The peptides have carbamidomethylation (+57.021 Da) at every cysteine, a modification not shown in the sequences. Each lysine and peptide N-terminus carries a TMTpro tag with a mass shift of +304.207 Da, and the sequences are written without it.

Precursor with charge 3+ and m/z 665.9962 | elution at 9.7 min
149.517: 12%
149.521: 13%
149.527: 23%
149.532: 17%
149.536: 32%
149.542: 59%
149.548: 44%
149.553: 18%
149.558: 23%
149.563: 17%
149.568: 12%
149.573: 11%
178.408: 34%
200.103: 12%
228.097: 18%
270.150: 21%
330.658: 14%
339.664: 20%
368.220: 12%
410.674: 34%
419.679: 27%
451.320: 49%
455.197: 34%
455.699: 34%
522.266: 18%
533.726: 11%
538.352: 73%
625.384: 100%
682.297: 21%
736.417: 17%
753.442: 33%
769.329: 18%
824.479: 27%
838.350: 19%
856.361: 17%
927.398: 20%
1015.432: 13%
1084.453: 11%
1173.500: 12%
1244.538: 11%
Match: GCCSSASSAAQSSK - 0.99
Formula: C66[13C]14H136N20[15N]4O30S2
Calculated monoisotopic mass: 1994.9647 Da
Precursor mass error: +1.1 ppm
Matched intensity: 43%
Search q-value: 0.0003
From protein: Choline transporter-like protein 1 (SLC44A1, Q8WWI5)
Neutral mass: 1994.967 Da
Peaks accounted for: y3 625.384, y2 538.352, y1 451.320, y4 753.442, y5 824.479, b3 682.297, b6 927.398, b5-H2O 838.350, b2 522.266, b4 769.329, y4-NH3 736.417, b5 856.361, int AQ 200.103, y4-H2O++ 368.220

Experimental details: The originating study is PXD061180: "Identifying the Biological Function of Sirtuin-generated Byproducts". Source species: Homo sapiens. Protease: trypsin. Acquisition: HCD on Orbitrap Fusion Lumos.